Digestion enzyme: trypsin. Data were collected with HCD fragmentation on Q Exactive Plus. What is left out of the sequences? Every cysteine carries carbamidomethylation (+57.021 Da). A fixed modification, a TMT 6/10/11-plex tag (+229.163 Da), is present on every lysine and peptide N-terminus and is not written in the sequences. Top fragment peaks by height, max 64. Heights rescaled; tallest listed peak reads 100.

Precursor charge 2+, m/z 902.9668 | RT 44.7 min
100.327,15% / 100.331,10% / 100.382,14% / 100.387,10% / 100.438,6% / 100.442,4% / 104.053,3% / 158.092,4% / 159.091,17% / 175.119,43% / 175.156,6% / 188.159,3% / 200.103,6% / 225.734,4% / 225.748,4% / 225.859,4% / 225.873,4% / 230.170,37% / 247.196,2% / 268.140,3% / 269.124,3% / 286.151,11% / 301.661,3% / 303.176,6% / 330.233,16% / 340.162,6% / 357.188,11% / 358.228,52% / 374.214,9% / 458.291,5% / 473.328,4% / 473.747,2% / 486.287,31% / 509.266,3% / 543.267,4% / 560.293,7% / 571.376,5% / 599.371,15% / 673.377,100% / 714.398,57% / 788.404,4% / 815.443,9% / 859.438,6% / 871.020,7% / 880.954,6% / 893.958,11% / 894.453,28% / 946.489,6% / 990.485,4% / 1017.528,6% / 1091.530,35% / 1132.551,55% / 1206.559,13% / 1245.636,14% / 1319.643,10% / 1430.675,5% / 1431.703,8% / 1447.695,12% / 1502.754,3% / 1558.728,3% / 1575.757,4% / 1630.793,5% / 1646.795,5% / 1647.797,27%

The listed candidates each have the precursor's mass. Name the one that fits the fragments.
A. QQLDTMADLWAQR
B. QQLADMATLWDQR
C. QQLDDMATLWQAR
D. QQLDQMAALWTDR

Choice A (QQLDTMADLWAQR). Matched fragment ions of the b and y series: 24 for A, 10 for B, 16 for C and 10 for D.

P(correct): 99%
Peak identities: 673.38 is y(5) | 714.40 is b(4) | 1132.55 is b(8) | 358.23 is b(1) | 175.12 is y(1) | 230.17 is whole tag | 1091.53 is y(9) | 486.29 is b(2) | 894.45 is precursor-NH3++ | 159.09 is Imm-W | 330.23 is a(1) | 599.37 is b(3) | 1245.64 is b(9) | 1206.56 is y(10) | 1447.70 is y(12) | 286.15 is y(2)-NH3 | 893.96 is precursor-H2O++ | 357.19 is y(3)-NH3 | 1319.64 is y(11) | 815.44 is b(5) | 374.21 is y(3) | 1431.70 is b(10) | 560.29 is y(4) | 303.18 is y(2) | 946.49 is b(6) | 1017.53 is b(7) | 859.44 is y(7) | 200.10 is internal-AQ | 1630.79 is b(12) | 458.29 is a(2) | 571.38 is a(3) | 1430.68 is y(12)-NH3 | 788.40 is y(6) | 158.09 is y(1)-NH3 | 543.27 is y(4)-NH3 | 990.49 is y(8) | 1502.75 is b(11) | 104.05 is Imm-M